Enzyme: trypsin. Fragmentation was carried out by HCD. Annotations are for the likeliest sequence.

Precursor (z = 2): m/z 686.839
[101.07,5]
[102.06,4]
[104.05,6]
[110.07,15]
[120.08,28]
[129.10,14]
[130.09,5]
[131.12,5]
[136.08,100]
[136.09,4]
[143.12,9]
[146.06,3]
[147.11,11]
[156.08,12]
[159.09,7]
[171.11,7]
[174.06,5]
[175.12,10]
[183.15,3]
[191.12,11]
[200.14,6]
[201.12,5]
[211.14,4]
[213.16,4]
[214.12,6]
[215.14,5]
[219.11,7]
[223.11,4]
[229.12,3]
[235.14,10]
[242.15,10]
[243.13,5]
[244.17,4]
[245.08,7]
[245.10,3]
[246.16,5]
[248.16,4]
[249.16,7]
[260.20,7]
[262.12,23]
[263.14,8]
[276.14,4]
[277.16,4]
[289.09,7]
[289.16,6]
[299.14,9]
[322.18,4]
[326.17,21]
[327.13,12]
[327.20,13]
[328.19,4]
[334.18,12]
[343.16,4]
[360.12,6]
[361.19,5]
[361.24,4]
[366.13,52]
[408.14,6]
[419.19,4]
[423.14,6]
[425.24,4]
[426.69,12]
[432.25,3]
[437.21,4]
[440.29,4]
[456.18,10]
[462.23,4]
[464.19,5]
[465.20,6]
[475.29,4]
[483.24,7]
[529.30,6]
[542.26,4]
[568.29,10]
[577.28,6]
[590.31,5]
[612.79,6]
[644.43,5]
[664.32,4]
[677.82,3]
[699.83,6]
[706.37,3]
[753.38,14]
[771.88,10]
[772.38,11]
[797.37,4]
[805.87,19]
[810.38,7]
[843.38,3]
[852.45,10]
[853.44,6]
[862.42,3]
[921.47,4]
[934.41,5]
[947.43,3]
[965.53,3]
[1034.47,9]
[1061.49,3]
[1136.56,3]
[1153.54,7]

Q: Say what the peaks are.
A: y1 = 147.11, y2 = 260.20, y4 = 475.29, y6 = 753.38, y7 = 852.45, y8 = 965.53, b2 = 245.08, b3 = 408.14, y1-H2O = 129.10, y1-NH3 = 130.09, a1 = 102.06, imm(Y) = 136.08

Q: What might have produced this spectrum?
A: EDYLVYDTNIK [high]

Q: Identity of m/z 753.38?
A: The identity of the m/z 753.38 peak is y6: the last 6 residues (YDTNIK), charge 1+.

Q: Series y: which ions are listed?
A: y1, y2, y4, y6, y7 and y8.

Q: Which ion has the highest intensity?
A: m/z 136.08 represents imm(Y), namely the immonium ion of tyrosine.